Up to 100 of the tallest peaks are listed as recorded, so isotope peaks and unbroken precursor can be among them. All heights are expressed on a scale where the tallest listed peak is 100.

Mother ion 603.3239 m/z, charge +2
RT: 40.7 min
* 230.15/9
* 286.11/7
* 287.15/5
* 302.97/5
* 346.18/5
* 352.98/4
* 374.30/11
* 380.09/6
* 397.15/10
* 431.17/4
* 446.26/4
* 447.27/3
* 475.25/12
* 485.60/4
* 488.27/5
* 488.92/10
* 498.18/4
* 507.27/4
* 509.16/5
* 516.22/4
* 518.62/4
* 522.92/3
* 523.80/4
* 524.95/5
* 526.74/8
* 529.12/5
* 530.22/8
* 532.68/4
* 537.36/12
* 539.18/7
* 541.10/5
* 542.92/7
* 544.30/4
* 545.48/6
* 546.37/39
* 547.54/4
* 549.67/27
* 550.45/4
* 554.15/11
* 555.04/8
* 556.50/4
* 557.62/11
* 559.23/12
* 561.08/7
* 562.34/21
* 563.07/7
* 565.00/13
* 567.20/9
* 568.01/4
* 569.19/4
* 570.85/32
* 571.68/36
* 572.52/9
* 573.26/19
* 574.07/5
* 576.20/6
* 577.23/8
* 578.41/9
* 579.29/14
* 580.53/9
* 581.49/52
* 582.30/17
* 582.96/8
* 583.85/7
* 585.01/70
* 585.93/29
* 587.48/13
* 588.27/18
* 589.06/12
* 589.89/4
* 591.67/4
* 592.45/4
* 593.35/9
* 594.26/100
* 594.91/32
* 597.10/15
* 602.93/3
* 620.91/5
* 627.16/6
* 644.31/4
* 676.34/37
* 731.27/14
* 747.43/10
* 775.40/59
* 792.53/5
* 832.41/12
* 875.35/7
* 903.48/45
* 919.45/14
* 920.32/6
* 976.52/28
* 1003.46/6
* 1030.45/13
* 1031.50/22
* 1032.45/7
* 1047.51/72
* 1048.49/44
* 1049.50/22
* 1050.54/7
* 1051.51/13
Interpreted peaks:
431.17: y3 +QQR
530.22: y4 +V
644.31: y5 +N
731.27: y6 +S
832.41: y7 +T
919.45: y8 +S
374.30: b2 +[TMT6plex]-GS
475.25: b3 +T
562.34: b4 +S
676.34: b5 +N
775.40: b6 +V
903.48: b7 +Q
1031.50: b8 +Q
286.11: y2-NH3
544.30: b4-H2O
346.18: a2
747.43: a6
594.26: p-H2O 2+
920.32: y8 M+1
1032.45: b8 M+1
ID: [TMT6plex]-GSTSNVQQR, probability 99%
PTMs: a TMT 6/10/11-plex tag on the N-terminus; Neutral mass: 1204.633 Da; Residues whose order the peaks leave open: none

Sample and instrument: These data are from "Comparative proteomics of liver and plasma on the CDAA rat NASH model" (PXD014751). The sample was prepared from Rattus norvegicus. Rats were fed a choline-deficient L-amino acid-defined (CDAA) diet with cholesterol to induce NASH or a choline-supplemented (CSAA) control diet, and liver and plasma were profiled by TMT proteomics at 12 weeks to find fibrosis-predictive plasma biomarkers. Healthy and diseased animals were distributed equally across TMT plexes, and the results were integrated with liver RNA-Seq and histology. Liver homogenised, or plasma depleted of six abundant proteins; SDS denaturation, TCEP/iodoacetamide, acetone precipitation, trypsin/LysC digest, TMT labelling, high-pH reversed-phase fractionation into 8 fractions; nanoLC C18 75 cm, Orbitrap Fusion Lumos SPS-MS3. Recorded for this sample: strain: Han Wistar (RjHan:WI); time: 12 weeks on diet; diet: CDAA and CSAA animals mixed in one TMT plex. The digesting enzyme was trypsin. The instrument was Orbitrap Fusion Lumos, and the fragmentation method was CID. The fragment scans are low resolution (about ±0.5 m/z).